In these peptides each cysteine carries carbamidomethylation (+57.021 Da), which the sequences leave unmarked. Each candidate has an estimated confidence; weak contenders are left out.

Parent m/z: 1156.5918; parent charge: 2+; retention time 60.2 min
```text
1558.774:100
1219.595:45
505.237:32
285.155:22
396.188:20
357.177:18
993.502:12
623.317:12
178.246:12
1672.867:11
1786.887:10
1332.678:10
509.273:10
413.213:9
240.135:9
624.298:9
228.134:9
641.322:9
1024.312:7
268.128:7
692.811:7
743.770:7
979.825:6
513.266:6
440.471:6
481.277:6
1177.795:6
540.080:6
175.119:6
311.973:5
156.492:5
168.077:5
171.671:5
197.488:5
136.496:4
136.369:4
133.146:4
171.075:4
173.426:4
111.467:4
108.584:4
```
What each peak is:
m/z 1558.774: y13
m/z 1219.595: y10
m/z 505.237: y4
m/z 285.155: b3
m/z 396.188: b4-NH3
m/z 357.177: QLD internal
m/z 993.502: y8
m/z 623.317: b6-H2O
m/z 1786.887: y15
m/z 1332.678: y11
m/z 509.273: b5-NH3
m/z 413.213: b4
m/z 624.298: b6-NH3
m/z 228.134: VQ internal
m/z 641.322: b6
m/z 268.128: b3-NH3
m/z 175.119: y1
m/z 168.077: b2-H2O
Suggested sequence: QGVQLDIPEIPELFIDNTDR
Est. probability: 99%
Modified residues: none | Theoretical neutral mass: 2311.1696 Da | Matched intensity: 71% | Bonds covered: 10 of 19 | Precursor neutral mass: 2311.169 Da | Residues whose order the peaks leave open: Q1-V3, P8-E9, P11-E12, L13-D16, N17-D19

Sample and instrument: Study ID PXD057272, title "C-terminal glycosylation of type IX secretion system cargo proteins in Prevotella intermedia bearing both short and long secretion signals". Organism of origin: Prevotella intermedia ATCC 25611 = DSM 20706. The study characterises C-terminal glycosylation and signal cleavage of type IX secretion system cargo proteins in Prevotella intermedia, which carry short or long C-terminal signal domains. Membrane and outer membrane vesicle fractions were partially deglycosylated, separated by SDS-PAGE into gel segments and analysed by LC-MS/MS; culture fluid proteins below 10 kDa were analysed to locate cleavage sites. The sample: strain: ATCC 25611; medium: brain-heart infusion and tryptic soy broth with hemin, vitamin K and cysteine; time: 24 h growth. The protease here was trypsin. Note that the instrument was Orbitrap Fusion Lumos.